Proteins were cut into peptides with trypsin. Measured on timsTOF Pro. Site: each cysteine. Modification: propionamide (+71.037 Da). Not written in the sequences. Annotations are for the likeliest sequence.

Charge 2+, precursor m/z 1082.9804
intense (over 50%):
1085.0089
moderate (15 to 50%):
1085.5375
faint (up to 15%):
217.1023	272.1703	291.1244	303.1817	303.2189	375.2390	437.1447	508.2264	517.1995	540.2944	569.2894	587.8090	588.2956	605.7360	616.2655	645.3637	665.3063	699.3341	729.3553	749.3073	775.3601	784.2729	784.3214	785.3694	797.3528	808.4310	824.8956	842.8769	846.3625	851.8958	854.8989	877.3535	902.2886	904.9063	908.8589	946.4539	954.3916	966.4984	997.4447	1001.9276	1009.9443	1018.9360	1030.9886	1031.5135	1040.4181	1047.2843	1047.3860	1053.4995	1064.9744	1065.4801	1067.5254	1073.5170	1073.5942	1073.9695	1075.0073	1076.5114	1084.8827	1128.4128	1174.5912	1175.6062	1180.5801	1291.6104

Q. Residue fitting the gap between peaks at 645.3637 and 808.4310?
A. A difference of 163.0673 is observed; it matches tyrosine (Y), residue mass 163.0633.

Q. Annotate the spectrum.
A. y2 +RK 303.2189, y6 645.3637, y7 +Y 808.4310, y9 +GT 966.4984, y11 +HA 1174.5912, y11(2+) 587.8090, y14(2+) +MED 775.3601, y15(2+) +V 824.8956, b4 517.1995, b5 +V 616.2655, b9 1128.4128, b18(2+) 1009.9443, y18-NH3(2+) 1018.9360, p-H2O(2+) 1073.9695

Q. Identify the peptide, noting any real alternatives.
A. (-17.03)-QEFEVMEDHAGTYGLGDRK
How sure: confident

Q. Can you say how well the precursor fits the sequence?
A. We calculate m/z 1082.9838, so the error is -3.2 ppm.

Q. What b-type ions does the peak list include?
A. b4, b5, b9 and b18.

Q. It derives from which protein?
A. Microtubule-associated protein tau (MAPT, P10636), residues 6 to 24.

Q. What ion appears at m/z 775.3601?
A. The ion observed at m/z 775.3601 is y14(2+). It represents the last 14 residues (MEDHAGTYGLGDRK), charge 2+.